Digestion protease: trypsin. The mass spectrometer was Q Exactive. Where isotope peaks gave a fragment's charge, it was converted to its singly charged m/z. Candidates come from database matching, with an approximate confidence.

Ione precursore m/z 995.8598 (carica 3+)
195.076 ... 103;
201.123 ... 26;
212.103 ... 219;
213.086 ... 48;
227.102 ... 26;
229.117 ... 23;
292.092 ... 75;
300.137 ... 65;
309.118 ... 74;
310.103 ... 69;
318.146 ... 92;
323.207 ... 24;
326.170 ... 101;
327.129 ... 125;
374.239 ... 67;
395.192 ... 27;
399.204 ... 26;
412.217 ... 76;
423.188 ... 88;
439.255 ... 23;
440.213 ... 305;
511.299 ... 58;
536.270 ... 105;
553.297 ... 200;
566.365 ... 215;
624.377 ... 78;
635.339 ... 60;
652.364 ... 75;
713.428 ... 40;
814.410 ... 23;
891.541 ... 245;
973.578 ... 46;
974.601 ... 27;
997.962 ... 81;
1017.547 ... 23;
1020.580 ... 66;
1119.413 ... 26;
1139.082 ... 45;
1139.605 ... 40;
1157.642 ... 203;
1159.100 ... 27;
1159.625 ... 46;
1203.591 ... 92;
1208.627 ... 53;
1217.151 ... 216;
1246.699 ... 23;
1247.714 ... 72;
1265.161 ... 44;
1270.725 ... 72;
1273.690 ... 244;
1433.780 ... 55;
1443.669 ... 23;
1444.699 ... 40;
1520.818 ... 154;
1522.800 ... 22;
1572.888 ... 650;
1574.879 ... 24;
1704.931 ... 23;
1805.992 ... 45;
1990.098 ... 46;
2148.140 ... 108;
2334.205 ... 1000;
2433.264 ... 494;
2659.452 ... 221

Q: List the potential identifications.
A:
- NPDILVGENDLTALSYLHEPAVLHNLK (prob. 99%)

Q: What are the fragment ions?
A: 195.08 is b2-NH3 | 201.12 is internal LS | 212.10 is b2 | 213.09 is internal PD | 227.10 is internal EP | 229.12 is internal DI | 309.12 is b3-H2O | 310.10 is b3-NH3 | 326.17 is internal PDI | 327.13 is b3 | 374.24 is y3 | 412.22 is a4 | 423.19 is b4-NH3 | 439.26 is internal PDIL | 440.21 is b4 | 511.30 is y4 | 536.27 is b5-NH3 | 553.30 is b5 | 624.38 is y5 | 635.34 is b6-NH3 | 652.36 is b6 | 891.54 is y8 | 1017.55 is y18++ | 1020.58 is y9 | 1139.08 is y20++ | 1157.64 is y10 | 1159.10 is y21-NH3++ | 1208.63 is y22-NH3++ | 1217.15 is y22++ | 1265.16 is y23-NH3++ | 1270.73 is y11 | 1273.69 is y23++ | 1433.78 is y12 | 1520.82 is y13 | 1704.93 is y15 | 1805.99 is y16 | 2148.14 is y19 | 2334.21 is y21 | 2433.26 is y22 | 2659.45 is y24

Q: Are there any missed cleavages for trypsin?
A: The peptide contains none.